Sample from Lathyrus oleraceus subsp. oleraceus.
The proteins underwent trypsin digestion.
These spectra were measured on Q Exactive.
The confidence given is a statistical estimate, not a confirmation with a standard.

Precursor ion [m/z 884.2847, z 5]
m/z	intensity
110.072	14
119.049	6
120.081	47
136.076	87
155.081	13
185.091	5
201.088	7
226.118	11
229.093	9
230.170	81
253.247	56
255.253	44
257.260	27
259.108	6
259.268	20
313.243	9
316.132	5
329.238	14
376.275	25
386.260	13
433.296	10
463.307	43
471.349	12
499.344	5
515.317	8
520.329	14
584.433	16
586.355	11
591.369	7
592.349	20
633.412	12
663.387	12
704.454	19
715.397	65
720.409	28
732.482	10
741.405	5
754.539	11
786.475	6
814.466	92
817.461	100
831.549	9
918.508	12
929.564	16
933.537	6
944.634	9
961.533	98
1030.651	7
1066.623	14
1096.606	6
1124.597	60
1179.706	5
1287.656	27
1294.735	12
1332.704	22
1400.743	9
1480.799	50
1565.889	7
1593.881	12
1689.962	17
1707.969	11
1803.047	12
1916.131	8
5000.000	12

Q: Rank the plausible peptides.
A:
* [TMT6plex]-VWAEVFYYLAENNVQFEGILLK[TMT6plex]PSMVTPGAESK[TMT6plex]	99%

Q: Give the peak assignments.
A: 120.081 = F immonium; 136.076 = Y immonium; 155.081 = internal PG; 185.091 = internal PS; 201.088 = internal AE; 226.118 = internal PGA; 229.093 = internal NN; 230.170 = intact tag; 316.132 = internal PSM; 329.238 = b1; 376.275 = y1; 463.307 = y2; 471.349 = internal LK[TMT6plex]; 515.317 = b2; 584.433 = internal LLK[TMT6plex]; 586.355 = b3; 592.349 = y3; 663.387 = y4; 715.397 = b4; 720.409 = y5; 786.475 = a5; 814.466 = b5; 817.461 = y6; 918.508 = y7; 933.537 = a6; 961.533 = b6; 1096.606 = a7; 1124.597 = b7; 1287.656 = b8; 1332.704 = y11; 1400.743 = b9; 1689.962 = y12; 1803.047 = y13; 1916.131 = y14

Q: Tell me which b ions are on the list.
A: b1, b2, b3, b4, b5, b6, b7, b8 and b9.

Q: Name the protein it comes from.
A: Fructose-bisphosphate aldolase 1, chloroplastic (Q01516, Pisum sativum), residues 204 to 236 (other genes whose proteins hold it: 3).

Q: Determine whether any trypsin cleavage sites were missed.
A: None present.